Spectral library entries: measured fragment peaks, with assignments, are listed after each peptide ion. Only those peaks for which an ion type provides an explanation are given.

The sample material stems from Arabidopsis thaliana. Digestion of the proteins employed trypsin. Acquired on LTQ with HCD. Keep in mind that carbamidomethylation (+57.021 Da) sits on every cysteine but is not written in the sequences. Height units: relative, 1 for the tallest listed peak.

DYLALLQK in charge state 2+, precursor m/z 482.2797
<peaks>
101.071,0.15 = immonium Q
129.102,0.23 = y1-18
136.075,0.31 = immonium Y
147.112,0.23 = y1
251.102,1.00 = a2
275.170,0.13 = y2
279.097,0.29 = b2
572.376,0.25 = y5
685.459,0.26 = y6
</peaks>
ID confidence: very strong, 98%